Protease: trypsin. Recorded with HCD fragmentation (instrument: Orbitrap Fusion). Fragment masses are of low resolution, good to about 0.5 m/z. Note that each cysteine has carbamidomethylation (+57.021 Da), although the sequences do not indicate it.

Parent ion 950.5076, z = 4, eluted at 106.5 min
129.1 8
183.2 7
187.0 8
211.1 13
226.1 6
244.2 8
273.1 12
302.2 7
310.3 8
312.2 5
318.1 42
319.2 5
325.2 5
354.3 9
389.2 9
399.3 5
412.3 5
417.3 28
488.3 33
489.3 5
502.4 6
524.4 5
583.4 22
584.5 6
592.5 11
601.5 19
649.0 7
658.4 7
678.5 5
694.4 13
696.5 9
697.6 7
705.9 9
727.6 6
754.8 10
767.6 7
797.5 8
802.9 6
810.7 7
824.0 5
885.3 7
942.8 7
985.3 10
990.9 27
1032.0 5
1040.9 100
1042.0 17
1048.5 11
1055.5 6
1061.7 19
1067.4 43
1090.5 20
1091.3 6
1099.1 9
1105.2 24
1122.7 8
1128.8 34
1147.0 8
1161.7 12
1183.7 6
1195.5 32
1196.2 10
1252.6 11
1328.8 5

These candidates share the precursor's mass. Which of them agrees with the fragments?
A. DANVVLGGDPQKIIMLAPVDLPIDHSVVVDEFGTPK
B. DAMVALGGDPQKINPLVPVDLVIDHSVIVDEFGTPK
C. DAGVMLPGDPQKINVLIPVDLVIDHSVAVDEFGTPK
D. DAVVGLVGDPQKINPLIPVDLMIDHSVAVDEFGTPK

B, i.e. DAMVALGGDPQKINPLVPVDLVIDHSVIVDEFGTPK. How many b and y ions match? 6 for A, 29 for B, 4 for C and 5 for D.

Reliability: high, 99%
Ions assigned: 129.1 = y1-H2O, 187.0 = b2, 244.2 = y2, 318.1 = b3, 389.2 = a4, 399.3 = b4-H2O, 417.3 = b4, 488.3 = b5, 489.3 = b5 M+1, 583.4 = b6-H2O, 584.5 = b6-H2O M+1, 592.5 = b12 2+, 601.5 = b6, 649.0 = b13 2+, 658.4 = b7, 678.5 = y6, 694.4 = y19 3+, 705.9 = b14 2+, 754.8 = b15 2+, 797.5 = y22 3+, 885.3 = y16 2+, 942.8 = y17 2+, 990.9 = y27 3+, 1040.9 = y19 2+, 1055.5 = b11, 1067.4 = y30 3+, 1090.5 = y20 2+, 1128.8 = y32 3+, 1147.0 = y21 2+, 1161.7 = y33 3+, 1183.7 = b12, 1195.5 = y22 2+, 1252.6 = y23 2+, 1328.8 = y12